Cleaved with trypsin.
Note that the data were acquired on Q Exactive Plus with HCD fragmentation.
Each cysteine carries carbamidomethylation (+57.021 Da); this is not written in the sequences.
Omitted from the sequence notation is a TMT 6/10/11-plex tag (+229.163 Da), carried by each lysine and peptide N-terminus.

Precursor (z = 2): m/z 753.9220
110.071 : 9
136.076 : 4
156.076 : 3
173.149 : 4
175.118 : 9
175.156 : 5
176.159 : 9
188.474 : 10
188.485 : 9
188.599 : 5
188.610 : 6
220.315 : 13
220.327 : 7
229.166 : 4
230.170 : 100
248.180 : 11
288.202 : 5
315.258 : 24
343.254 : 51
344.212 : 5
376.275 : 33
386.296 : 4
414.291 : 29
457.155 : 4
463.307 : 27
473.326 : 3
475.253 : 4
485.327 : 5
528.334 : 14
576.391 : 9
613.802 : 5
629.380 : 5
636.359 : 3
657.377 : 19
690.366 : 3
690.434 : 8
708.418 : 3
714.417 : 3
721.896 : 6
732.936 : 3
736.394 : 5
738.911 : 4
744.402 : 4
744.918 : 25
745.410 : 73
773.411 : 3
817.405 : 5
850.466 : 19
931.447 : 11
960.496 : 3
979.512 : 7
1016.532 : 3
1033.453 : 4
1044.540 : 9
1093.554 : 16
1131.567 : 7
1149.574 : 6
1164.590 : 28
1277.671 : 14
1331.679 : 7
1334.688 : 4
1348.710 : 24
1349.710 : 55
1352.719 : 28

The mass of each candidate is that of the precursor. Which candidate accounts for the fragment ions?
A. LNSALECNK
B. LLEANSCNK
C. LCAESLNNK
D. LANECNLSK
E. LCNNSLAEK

LANECNLSK, choice D.

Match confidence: 0.99
Fragment assignments: {"cleaved tag": 230.170, "a1": 315.258, "b1": 343.254, "y1": 376.275, "a2": 386.296, "b2": 414.291, "y2": 463.307, "b3": 528.334, "y3": 576.391, "a4": 629.380, "b4": 657.377, "y4": 690.434, "p-H2O^2": 744.918, "p-NH3^2": 745.410, "b5": 817.405, "y5": 850.466, "b6": 931.447, "y6": 979.512, "a7": 1016.532, "b7": 1044.540, "y7": 1093.554, "b8": 1131.567, "y8": 1164.590}